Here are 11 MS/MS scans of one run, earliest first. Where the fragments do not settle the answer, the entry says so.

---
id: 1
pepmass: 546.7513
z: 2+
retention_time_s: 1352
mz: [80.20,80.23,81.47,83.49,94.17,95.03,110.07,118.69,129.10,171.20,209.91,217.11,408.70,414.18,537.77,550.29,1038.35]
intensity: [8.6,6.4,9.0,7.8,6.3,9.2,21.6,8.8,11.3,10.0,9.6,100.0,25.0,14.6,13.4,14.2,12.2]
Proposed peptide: FEHEHHTR
Reliability: very likely
Measured neutral mass: 1091.488 Da
Peak annotations: 110.07: immonium H, 408.70: y6++, 414.18: b3, 550.29: y4

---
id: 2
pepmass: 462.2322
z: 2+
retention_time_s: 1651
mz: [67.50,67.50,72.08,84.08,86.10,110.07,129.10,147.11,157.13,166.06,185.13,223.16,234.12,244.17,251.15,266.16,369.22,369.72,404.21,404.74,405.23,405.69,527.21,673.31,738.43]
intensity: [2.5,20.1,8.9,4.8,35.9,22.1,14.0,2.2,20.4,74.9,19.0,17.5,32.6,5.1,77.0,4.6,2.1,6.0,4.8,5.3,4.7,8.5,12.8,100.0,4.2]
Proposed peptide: IHPGDAADK
Reliability: likely
Measured neutral mass: 922.450 Da
Peak annotations: 84.08: immonium K-NH3, 86.10: immonium L/I, 110.07: immonium H, 129.10: y1-H2O, 147.11: y1, 223.16: a2, 251.15: b2, 404.21: y4, 405.69: y8++, 527.21: internal PGDAAD, 673.31: y7

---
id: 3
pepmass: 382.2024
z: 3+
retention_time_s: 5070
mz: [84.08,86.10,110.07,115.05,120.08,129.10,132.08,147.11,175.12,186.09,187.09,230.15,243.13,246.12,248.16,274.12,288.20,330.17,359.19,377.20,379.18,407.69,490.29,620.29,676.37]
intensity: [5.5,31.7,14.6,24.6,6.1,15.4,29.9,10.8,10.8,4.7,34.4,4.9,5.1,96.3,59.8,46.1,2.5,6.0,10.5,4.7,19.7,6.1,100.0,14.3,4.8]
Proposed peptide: NATPRDITEK
Reliability: likely
Measured neutral mass: 1143.585 Da
Peak annotations: 84.08: immonium K-NH3, 86.10: immonium L/I, 129.10: y1-H2O, 147.11: y1, 186.09: b2, 359.19: y3-H2O, 377.20: y3, 490.29: y4

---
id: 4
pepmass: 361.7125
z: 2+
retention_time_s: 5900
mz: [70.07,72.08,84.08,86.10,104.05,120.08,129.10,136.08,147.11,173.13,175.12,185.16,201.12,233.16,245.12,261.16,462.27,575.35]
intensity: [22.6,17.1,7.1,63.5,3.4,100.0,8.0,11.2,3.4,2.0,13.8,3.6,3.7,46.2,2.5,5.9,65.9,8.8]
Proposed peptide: not identified
Measured neutral mass: 721.410 Da

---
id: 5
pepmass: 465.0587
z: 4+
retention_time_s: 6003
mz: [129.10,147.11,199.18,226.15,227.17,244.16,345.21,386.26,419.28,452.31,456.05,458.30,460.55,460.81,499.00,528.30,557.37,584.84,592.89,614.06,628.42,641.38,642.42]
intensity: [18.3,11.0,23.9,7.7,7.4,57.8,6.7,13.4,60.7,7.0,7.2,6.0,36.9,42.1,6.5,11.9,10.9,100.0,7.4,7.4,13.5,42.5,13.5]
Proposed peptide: QVIRPLRKPLVVLTPK
Reliability: very likely
Measured neutral mass: 1856.206 Da
Peak annotations: 129.10: y1-H2O, 147.11: y1, 226.15: y2-H2O, 244.16: y2, 345.21: y3, 458.30: y4, 460.55: prec-H2O++++, 460.81: prec-NH3++++, 557.37: y5, 592.89: b10-NH3++, 642.42: b11-NH3++

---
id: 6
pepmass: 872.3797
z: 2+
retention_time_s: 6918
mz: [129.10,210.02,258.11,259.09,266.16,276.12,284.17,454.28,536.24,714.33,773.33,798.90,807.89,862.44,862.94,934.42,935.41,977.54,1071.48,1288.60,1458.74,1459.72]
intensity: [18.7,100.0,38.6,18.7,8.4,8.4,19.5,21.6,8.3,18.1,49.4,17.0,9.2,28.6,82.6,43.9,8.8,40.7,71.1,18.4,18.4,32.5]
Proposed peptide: ELDLNEQEPEAAEQE
Reliability: toss-up
Measured neutral mass: 1742.745 Da
Peak annotations: 258.11: y2-H2O, 259.09: y2-NH3, 276.12: y2, 714.33: b6, 773.33: y7

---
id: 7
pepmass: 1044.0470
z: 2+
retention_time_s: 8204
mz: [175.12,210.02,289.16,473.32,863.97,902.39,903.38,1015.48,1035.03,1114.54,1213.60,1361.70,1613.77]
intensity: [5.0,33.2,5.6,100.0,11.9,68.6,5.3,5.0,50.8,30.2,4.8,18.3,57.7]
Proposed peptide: no confident match
Measured neutral mass: 2086.079 Da

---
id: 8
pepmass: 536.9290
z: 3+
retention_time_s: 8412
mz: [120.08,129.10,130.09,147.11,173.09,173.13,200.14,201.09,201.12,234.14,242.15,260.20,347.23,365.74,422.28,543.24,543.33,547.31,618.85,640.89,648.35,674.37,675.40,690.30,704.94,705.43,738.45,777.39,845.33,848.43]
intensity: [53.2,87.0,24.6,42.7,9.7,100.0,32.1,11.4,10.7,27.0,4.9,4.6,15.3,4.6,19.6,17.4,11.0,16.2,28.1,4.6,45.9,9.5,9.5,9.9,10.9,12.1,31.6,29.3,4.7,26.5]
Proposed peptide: IQDADFAAETAELSK
Reliability: near certain
Measured neutral mass: 1607.765 Da
Peak annotations: 120.08: immonium F, 129.10: y1-H2O, 130.09: y1-NH3, 147.11: y1, 173.09: internal TA, 173.13: internal LS-CO, 201.09: internal AE, 201.12: internal LS, 234.14: y2, 242.15: b2, 347.23: y3, 543.24: b5, 547.31: y5, 648.35: y6, 690.30: b6, 777.39: y7, 848.43: y8

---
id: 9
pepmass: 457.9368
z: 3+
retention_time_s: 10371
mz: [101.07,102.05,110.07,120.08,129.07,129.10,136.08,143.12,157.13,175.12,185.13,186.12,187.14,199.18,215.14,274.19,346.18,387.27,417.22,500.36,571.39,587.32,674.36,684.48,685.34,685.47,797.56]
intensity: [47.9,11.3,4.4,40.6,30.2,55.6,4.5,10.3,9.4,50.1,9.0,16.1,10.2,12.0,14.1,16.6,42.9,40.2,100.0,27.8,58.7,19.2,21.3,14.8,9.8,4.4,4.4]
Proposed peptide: ITLLASVSGIAGNR
Reliability: very likely
Measured neutral mass: 1370.789 Da
Peak annotations: 175.12: y1, 187.14: a2, 215.14: b2, 346.18: y3, 417.22: y4, 587.32: y6, 674.36: y7
Probable co-eluting peptide: GAEEGKLIALIVR [z=3] - 129.07: b2, 274.19: y2, 387.27: y3, 571.39: y5, 684.48: y6, 685.34: b7, 797.56: y7

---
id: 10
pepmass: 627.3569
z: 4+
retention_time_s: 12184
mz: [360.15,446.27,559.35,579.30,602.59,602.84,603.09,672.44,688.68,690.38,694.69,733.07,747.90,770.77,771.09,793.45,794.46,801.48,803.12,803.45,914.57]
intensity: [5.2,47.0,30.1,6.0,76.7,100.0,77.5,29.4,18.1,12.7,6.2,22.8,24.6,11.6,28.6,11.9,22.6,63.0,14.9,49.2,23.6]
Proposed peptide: VPLKEGIFKDAEQHLELLGLTR
Reliability: likely
Lower-ranked matches: VPLKEGIFKDAEQHLELLGITR, long shot
I/L variants: identical fragment masses.
Measured neutral mass: 2505.398 Da
Peak annotations, assuming the first: 446.27: y4, 559.35: y5, 602.59: y21++++, 602.84: y21++++ 13C, 603.09: y21++++ 13C2, 672.44: y6, 690.38: y12++, 733.07: y19+++, 747.90: y13++, 770.77: y20+++, 801.48: y7, 803.12: y21+++, 803.45: y14-NH3++, 914.57: y8

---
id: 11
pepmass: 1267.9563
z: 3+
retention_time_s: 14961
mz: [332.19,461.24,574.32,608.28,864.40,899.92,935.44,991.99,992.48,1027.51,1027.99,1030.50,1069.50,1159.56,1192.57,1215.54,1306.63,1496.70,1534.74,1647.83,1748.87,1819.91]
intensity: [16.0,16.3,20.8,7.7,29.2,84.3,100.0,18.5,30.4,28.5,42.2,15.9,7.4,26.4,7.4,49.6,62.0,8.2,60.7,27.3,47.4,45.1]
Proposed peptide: AFLHSHSYTGNPLAC[+57.0215]AAALATLDIFEQDNVIEANK
Reliability: very likely
Measured neutral mass: 3800.847 Da
Peak annotations: 332.19: b3, 461.24: y4, 574.32: y5, 608.28: b11++, 864.40: b16++, 899.92: b17++, 935.44: b18++, 991.99: b19++, 1027.51: b20++, 1030.50: y9, 1069.50: b21-NH3++, 1159.56: y10, 1215.54: b11, 1306.63: y11, 1496.70: b14, 1534.74: y13, 1647.83: y14, 1748.87: y15, 1819.91: y16

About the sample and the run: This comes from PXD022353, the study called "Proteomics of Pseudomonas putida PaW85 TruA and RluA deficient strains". The sample analysed here came from Pseudomonas putida KT2440. The sample: strain: PaW85 (KT2440 isogenic); material: whole cells; genotype: rluA deletion; medium: M9 glucose + casamino acids; time: mid-log phase. Proteolysis: trypsin. Analysis was carried out on LTQ Orbitrap XL.